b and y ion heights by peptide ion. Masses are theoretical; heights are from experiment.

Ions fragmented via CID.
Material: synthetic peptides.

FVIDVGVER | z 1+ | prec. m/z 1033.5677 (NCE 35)
403.230   10 "y3"
460.251   30 "y4"
475.255   40 "b4"
559.320   999 "y5"
574.324   10 "b5"
631.345   20 "b6"
674.347   30 "y6"
730.413   20 "b7"
787.431   10 "y7"

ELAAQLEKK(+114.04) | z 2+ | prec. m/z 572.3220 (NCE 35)
243.134   140 "b2"
261.156   290 "y1"
314.171   140 "b3"
380.222   50 "y5^2"
385.208   90 "b4"
389.251   380 "y2"
415.740   120 "y6^2"
442.248   60 "b8^2"
451.259   290 "y7^2"
507.801   70 "y8^2"
513.267   160 "b5"
518.293   609 "y3"
626.351   140 "b6"
631.377   999 "y4"
755.393   130 "b7"
759.436   529 "y5"
830.473   509 "y6"
883.488   130 "b8"
901.510   380 "y7"

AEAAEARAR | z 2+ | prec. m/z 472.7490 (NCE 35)
175.119   70 "y1"
201.087   130 "b2"
237.151   140 "y4^2"
246.156   50 "y2"
272.124   90 "b3"
337.191   50 "y6^2"
343.161   30 "b4"
372.709   999 "y7^2"
385.693   30 "b8^2"
402.257   10 "y3"
437.230   40 "y8^2"
543.241   10 "b6"
602.337   30 "y5"
673.374   20 "y6"
699.342   40 "b7"
744.411   30 "y7"
770.379   50 "b8"

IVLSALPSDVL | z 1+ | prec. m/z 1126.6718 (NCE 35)
484.313   160 "b5"
530.282   939 "y5"
597.397   320 "b6"
643.366   230 "y6"
694.450   30 "b7"
714.403   40 "y7"
781.482   20 "b8"
801.435   70 "y8"
896.509   210 "b9"
914.519   170 "y9"
995.577   999 "b10"

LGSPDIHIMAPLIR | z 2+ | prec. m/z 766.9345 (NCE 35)
258.145   10 "b3"
470.225   70 "b5"
475.784   130 "y8^2"
498.340   380 "y4"
532.326   220 "y9^2"
566.795   30 "b11^2"
569.377   380 "y5"
583.309   60 "b6"
589.839   30 "y10^2"
638.366   909 "y11^2"
679.879   10 "b13^2"
681.882   290 "y12^2"
700.417   959 "y6"
710.392   120 "y13^2"
720.367   290 "b7"
813.502   689 "y7"
833.452   370 "b8"
950.560   999 "y8"
964.492   210 "b9"
1035.529   250 "b10"
1063.645   220 "y9"
1178.671   50 "y10"
1245.666   30 "b12"
1275.724   50 "y11"
1358.750   90 "b13"